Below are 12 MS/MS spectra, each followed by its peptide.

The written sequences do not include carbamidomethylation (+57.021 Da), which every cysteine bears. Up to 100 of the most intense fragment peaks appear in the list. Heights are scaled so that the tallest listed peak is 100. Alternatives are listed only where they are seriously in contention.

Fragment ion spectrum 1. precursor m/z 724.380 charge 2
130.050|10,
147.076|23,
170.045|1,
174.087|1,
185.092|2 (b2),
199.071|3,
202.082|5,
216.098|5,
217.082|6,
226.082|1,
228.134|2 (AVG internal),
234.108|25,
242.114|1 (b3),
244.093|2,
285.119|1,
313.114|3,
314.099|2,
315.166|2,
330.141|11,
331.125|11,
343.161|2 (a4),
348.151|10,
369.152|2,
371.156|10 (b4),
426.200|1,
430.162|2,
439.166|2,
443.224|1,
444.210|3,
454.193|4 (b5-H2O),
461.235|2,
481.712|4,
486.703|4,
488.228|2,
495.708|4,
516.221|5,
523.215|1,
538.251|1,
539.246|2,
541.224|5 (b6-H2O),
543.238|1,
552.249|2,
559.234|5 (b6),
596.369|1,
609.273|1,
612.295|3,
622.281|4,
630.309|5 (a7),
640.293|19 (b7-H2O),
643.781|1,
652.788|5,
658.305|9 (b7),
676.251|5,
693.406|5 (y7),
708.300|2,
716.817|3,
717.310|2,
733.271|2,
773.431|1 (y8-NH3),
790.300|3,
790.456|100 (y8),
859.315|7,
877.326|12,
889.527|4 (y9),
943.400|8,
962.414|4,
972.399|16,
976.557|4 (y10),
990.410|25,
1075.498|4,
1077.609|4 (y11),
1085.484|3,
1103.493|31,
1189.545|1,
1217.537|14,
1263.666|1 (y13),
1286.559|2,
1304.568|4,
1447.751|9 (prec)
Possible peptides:
- PSGETSVPPPPAVGR [0.99]
Chemical formula: C63H102N18O21
Matched intensity: 37%
Cleavages seen: 7 of 14
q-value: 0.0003

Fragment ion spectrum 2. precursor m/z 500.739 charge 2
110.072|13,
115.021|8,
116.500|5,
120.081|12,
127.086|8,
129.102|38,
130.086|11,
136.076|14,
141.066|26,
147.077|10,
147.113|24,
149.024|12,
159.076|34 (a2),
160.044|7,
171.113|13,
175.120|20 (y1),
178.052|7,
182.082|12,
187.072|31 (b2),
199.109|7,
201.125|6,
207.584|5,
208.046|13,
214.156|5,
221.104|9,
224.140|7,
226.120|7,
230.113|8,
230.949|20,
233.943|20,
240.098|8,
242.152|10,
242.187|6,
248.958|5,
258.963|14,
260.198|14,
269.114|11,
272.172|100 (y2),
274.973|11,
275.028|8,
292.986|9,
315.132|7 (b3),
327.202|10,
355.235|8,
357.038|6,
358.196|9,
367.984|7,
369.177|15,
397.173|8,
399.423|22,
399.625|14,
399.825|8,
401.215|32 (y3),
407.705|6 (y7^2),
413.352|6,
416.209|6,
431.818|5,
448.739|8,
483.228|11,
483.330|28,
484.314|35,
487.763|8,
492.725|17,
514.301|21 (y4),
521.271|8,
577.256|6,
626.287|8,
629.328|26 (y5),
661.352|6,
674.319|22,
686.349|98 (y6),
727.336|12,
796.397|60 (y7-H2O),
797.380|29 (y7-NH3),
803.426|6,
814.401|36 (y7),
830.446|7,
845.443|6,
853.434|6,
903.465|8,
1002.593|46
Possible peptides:
- GEQGDIEPR [0.99]
Chemical formula: C40H65N13O17
Matched intensity: 39%
Cleavages seen: 7 of 8
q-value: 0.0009
Cleavage: one end was not made by the enzyme

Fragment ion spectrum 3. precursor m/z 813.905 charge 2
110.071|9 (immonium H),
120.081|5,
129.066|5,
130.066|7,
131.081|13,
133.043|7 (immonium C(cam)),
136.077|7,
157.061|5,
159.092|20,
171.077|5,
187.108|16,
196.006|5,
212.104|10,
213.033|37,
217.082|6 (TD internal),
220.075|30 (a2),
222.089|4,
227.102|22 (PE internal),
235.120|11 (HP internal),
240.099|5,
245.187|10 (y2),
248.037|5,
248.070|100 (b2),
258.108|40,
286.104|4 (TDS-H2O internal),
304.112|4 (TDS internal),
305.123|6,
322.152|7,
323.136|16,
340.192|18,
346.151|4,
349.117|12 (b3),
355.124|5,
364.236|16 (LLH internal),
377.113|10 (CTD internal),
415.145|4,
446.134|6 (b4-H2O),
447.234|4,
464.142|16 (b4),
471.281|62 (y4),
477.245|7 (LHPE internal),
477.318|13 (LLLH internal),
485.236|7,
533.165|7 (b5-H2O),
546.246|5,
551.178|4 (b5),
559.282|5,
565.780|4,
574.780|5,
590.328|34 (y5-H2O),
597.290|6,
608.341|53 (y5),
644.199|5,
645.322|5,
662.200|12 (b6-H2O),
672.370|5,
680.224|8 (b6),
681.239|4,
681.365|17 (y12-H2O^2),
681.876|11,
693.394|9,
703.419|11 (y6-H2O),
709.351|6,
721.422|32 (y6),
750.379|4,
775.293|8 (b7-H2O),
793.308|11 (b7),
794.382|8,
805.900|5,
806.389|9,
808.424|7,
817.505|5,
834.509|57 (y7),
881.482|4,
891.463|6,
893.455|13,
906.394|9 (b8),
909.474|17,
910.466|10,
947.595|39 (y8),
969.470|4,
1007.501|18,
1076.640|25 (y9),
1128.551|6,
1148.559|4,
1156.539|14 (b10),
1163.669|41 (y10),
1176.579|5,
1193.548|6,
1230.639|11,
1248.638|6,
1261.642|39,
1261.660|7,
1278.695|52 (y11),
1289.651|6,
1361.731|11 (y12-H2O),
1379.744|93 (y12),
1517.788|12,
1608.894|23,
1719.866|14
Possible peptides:
- SCTDSELLLHPELL [0.99]
Chemical formula: C70H115N17O25S
Matched intensity: 61%
Cleavages seen: 10 of 13
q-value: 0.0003
Cleavage: one end was not made by the enzyme

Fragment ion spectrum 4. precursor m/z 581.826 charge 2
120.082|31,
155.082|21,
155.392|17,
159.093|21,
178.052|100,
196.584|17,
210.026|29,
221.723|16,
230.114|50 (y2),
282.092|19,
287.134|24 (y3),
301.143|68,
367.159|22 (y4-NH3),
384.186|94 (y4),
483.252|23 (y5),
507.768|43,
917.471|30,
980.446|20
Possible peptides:
- LLDAPGIVPGPN [0.90]
Chemical formula: C53H87N13O16
Matched intensity: 33%
Cleavages seen: 4 of 11
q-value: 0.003
Cleavage: one end was not made by the enzyme

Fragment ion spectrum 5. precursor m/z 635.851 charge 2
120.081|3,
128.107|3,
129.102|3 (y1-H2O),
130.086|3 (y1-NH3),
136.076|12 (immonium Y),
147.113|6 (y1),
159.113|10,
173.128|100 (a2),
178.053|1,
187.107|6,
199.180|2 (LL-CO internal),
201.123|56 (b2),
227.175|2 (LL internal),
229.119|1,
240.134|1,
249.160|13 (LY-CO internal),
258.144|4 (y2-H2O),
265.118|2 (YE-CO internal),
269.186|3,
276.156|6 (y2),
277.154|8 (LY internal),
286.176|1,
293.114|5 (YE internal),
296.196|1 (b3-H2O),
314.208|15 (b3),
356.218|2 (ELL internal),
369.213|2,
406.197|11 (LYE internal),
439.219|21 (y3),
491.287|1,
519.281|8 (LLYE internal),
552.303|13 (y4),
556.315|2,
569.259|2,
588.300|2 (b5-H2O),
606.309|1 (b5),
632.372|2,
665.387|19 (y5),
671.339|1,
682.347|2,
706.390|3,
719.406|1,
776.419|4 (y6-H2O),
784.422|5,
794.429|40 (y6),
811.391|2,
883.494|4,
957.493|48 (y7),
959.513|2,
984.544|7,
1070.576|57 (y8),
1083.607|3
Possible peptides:
- SLLYELLYEK [0.99]
Chemical formula: C61H95N11O18
Matched intensity: 87%
Cleavages seen: 8 of 9
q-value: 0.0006
Cleavage: one end was not made by the enzyme

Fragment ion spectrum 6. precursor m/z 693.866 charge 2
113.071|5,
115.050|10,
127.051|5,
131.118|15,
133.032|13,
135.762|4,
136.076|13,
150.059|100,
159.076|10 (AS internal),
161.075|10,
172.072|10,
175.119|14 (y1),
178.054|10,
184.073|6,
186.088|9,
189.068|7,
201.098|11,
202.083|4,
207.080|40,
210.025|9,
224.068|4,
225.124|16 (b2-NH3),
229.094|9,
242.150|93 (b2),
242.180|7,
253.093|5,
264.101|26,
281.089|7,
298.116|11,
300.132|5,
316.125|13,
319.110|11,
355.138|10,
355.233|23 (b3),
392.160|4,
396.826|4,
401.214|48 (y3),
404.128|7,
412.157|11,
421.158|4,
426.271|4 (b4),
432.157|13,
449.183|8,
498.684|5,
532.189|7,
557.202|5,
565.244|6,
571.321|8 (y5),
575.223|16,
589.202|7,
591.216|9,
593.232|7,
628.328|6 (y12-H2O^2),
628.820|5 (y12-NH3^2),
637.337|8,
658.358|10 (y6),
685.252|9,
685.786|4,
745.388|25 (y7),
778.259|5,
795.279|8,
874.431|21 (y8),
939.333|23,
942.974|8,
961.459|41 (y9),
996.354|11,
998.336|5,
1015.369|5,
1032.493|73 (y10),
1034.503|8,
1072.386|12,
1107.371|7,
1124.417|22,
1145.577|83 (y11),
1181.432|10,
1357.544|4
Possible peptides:
- IQIASESSGIPER [0.99]
Chemical formula: C58H99N17O22
Matched intensity: 43%
Cleavages seen: 9 of 12
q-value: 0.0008

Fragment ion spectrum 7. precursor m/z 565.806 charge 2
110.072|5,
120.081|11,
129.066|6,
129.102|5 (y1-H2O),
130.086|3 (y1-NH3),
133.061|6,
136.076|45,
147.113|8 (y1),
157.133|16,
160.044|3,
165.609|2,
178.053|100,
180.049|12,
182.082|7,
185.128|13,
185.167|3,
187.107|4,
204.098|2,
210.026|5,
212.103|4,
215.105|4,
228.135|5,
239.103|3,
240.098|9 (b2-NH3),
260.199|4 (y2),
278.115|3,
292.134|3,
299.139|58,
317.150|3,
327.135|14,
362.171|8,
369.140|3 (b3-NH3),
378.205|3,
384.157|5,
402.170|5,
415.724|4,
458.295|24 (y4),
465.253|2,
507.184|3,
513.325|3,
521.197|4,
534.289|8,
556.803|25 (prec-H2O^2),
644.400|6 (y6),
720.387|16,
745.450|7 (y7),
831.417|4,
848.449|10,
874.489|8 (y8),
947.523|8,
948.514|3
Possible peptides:
- QQETSVPTLK [0.99]
Chemical formula: C48H83N13O18
Matched intensity: 19%
Cleavages seen: 6 of 9
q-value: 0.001
Cleavage: one end was not made by the enzyme

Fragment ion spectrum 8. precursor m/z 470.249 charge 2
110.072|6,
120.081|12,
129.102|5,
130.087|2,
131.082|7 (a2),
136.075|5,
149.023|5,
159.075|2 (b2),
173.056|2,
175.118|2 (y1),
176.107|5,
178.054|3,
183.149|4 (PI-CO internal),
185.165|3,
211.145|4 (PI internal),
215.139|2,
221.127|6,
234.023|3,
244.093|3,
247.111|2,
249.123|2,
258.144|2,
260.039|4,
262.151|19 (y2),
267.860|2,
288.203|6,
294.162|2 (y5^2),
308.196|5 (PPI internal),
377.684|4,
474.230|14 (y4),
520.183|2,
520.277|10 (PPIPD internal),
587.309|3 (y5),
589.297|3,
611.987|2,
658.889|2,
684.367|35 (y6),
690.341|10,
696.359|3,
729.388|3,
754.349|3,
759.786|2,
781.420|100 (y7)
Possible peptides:
- SAPPIPDSR [0.99]
Chemical formula: C40H66N12O14
Matched intensity: 64%
Cleavages seen: 6 of 8
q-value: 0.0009
Cleavage: one end was not made by the enzyme

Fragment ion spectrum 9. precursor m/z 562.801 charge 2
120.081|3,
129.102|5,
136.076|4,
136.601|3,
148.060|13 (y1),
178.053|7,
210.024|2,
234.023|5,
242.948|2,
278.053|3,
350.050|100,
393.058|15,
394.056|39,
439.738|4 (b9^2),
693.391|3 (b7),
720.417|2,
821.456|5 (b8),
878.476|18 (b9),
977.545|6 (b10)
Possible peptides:
- KGPAPELQGVE [0.90]
Chemical formula: C49H81N13O17
Matched intensity: 20%
Cleavages seen: 4 of 10
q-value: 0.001
Cleavage: one end was not made by the enzyme

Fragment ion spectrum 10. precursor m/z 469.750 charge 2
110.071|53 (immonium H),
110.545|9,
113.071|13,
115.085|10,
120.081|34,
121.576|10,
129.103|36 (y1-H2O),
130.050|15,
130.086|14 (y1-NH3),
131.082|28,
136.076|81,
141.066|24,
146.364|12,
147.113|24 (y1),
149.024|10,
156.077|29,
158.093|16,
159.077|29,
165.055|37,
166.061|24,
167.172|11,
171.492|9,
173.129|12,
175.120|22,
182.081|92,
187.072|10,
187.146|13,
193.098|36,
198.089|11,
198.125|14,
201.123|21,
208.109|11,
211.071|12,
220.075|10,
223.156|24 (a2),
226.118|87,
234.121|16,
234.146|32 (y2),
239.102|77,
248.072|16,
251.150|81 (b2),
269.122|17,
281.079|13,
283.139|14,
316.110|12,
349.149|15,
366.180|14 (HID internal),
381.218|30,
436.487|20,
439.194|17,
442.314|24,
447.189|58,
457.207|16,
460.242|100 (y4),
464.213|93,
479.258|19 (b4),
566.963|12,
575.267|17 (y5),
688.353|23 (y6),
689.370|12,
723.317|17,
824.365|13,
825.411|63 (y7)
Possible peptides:
- LHIDPESK [0.99]
Chemical formula: C41H67N11O14
Matched intensity: 29%
Cleavages seen: 6 of 7
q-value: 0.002
Cleavage: one end was not made by the enzyme

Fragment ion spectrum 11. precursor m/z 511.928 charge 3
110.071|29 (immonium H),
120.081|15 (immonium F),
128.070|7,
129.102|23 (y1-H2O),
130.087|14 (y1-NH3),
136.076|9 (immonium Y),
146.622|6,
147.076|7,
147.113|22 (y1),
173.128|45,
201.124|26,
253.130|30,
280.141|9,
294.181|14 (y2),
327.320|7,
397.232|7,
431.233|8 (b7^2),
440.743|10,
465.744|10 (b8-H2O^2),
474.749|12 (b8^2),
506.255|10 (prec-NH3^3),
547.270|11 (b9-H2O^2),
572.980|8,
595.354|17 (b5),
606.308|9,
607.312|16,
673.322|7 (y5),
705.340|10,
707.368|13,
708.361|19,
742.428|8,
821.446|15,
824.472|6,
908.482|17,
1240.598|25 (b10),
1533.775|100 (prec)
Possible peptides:
- LRPLDHESYEFK [0.90]
Chemical formula: C70H104N18O21
Matched intensity: 54%
Cleavages seen: 5 of 11
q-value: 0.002
Cleavage: one end was not made by the enzyme

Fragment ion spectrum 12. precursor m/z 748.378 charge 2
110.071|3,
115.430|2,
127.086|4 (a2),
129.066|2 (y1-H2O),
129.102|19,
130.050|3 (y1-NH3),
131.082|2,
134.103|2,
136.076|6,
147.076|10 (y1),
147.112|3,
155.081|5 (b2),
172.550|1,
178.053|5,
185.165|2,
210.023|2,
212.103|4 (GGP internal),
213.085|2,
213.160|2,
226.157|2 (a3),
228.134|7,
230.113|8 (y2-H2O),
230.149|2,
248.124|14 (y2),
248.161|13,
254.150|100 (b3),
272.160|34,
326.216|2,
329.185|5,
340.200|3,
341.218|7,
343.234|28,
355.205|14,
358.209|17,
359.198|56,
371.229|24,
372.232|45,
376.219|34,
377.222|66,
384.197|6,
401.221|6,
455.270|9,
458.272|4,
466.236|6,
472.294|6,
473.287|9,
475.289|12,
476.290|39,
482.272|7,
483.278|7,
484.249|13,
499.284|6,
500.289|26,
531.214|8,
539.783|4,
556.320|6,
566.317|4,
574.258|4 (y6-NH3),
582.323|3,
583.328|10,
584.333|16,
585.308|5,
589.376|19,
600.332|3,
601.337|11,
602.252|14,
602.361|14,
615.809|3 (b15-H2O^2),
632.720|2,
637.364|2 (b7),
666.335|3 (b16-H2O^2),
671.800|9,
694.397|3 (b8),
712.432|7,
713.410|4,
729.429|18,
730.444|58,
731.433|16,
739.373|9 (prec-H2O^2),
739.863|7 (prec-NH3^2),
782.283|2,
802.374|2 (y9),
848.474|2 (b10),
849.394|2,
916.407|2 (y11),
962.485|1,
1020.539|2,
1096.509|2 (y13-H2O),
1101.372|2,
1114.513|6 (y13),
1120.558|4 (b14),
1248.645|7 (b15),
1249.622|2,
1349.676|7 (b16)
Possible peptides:
- GPVKPTGGPGGGGTQTQ [0.99]
Chemical formula: C62H102N20O23
Matched intensity: 21%
Cleavages seen: 10 of 16
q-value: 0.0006
Cleavage: one end was not made by the enzyme

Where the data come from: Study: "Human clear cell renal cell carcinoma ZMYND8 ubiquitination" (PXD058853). Sample species: Homo sapiens. Peptides were produced with trypsin as the protease. The mass spectrometer was LTQ Orbitrap Elite. Processing: isotope clusters collapsed and converted to charge 1; other peaks left as measured.